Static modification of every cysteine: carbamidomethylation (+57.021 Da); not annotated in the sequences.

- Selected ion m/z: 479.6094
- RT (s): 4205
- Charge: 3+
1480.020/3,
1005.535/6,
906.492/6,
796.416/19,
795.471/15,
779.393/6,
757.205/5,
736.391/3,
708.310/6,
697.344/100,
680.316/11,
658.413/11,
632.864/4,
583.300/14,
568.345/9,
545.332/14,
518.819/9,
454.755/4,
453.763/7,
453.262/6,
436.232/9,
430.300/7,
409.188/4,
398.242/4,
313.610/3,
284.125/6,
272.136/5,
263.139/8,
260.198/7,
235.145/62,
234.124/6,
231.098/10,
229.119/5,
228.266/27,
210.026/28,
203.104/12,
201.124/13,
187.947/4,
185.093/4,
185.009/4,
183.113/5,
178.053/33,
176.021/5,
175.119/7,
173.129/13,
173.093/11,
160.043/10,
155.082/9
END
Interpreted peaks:
260.198  y(2)
430.300  y(4)
545.332  y(5)
658.413  y(6)
795.471  y(7)
398.242  y(7)++
518.819  y(9)++
568.345  y(10)++
632.864  y(11)++
173.093  b(2)
779.393  b(7)
906.492  y(8)-NH3
453.763  y(8)-NH3++
155.082  b(2)-H2O
284.125  b(3)-H2O
Shortlist:
1. ATEVIQHLN(deam)GLLK	confident, 99%
Molecular formula: C64H109N17O20
Monoisotopic mass: 1435.8035 Da
Error: +2.0 ppm
Backbone bonds with an ion: 8 of 12
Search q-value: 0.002

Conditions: The sample was sourced from Temnothorax nylanderi. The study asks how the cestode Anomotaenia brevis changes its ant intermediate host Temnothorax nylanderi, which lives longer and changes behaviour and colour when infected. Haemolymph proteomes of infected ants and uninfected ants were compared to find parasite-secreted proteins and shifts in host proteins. Peptides were produced with trypsin as the protease. Recorded with HCD fragmentation (instrument: Q Exactive HF).